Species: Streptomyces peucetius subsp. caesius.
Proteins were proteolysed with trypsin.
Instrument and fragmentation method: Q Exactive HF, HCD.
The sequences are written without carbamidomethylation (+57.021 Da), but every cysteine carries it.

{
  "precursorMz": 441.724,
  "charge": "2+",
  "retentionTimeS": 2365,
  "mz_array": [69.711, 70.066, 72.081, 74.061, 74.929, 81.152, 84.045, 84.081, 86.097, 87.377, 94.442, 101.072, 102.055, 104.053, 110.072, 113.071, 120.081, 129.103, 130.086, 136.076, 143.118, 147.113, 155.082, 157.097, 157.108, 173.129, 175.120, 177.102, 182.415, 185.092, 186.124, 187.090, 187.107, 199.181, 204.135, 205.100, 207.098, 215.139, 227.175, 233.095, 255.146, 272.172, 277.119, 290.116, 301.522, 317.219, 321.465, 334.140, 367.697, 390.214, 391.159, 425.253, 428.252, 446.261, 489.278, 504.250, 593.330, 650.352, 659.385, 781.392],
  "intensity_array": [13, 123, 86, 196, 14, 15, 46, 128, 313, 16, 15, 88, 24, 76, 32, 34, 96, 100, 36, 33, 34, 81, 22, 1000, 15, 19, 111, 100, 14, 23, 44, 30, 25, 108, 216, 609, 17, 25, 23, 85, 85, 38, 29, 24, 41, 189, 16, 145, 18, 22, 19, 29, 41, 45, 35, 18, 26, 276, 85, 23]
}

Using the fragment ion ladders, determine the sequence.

The precursor is at m/z 441.724, its charge is 2+, and its neutral mass is 881.433 Da.

From a start of water plus a proton (19.018), the y ions read from the C-terminal end:
y1 147.113: +128.095 = K
y2 204.135: +57.022 = G
y3 317.219: +113.084 = L/I
y4 446.261: +129.042 = E
y5 593.330: +147.069 = F
y6 650.352: +57.022 = G
y7 781.392: +131.040 = M
What is left from the last y ion to MH+: 101.05 = T

b series read N-terminus first; origin at a proton (1.007):
b2 233.095: +232.088 = a gap (could be M + T, in either order)
b3 290.116: +57.021 = G

Match: TMGFELGK, calculated mass 881.432 Da. The ladders do not distinguish L from I.

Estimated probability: 99%
Assignments: 74.06 -> a1; 84.05 -> imm. E-H2O; 84.08 -> imm. K-NH3; 86.10 -> imm. L/I; 102.06 -> imm. E; 104.05 -> imm. M; 120.08 -> imm. F; 129.10 -> y1-H2O; 130.09 -> y1-NH3; 147.11 -> y1; 186.12 -> y2-H2O; 187.11 -> y2-NH3; 204.14 -> y2; 205.10 -> a2; 233.10 -> b2; 277.12 -> int. FE; 290.12 -> b3; 317.22 -> y3; 334.14 -> int. GFE; 428.25 -> y4-H2O; 446.26 -> y4; 593.33 -> y5; 650.35 -> y6; 781.39 -> y7